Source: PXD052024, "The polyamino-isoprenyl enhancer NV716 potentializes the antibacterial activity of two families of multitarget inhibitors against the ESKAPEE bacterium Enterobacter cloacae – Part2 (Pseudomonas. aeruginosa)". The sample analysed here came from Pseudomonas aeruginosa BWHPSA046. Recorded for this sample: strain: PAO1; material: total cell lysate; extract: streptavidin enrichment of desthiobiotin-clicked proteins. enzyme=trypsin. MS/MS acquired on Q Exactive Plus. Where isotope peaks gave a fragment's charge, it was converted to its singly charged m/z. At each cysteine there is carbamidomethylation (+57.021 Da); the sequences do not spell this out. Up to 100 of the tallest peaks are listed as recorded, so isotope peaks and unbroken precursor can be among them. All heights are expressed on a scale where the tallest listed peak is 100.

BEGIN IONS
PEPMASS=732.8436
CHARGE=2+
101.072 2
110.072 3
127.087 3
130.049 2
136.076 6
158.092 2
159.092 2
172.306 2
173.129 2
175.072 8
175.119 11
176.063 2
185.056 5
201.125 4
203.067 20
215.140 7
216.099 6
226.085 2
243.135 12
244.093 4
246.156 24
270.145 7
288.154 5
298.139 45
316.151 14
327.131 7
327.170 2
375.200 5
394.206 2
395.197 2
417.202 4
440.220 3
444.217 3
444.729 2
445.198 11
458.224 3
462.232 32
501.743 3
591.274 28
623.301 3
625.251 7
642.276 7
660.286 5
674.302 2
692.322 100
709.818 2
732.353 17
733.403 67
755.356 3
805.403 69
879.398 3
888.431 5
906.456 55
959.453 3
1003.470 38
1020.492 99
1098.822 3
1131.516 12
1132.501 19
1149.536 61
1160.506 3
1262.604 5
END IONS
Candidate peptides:
* DSLENTLTESEAR, 0.99
Mods: none
Theoretical neutral mass: 1463.6740 Da
Precursor error: -0.9 ppm
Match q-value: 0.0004
Order not shown by the fragments: D1-S2
Fragment annotation: 175.12 y1+, 246.16 y2+, 375.20 y3+, 462.23 y4+, 591.27 y5+, 692.32 y6+, 805.40 y7+, 906.46 y8+, 1020.49 y9+, 1149.54 y10+, 203.07 b2+, 316.15 b3+, 445.20 b4+, 660.29 b6+, 1003.47 b9+, 158.09 y1-NH3+, 444.22 y4-H2O+, 394.21 y7-H2O++, 444.73 y8-H2O++, 501.74 y9-H2O++, 1132.50 y10-NH3+, 623.30 y11-NH3++, 185.06 b2-H2O+, 298.14 b3-H2O+, 642.28 b6-H2O+, 755.36 b7-H2O+, 175.07 a2+, 288.15 a3+, 417.20 a4+, 173.13 internal SL-CO, 201.13 internal SL, 215.14 internal TL, 216.10 internal NT, 226.09 internal EN-H2O, 243.14 internal LE, 244.09 internal EN, 458.22 internal LENT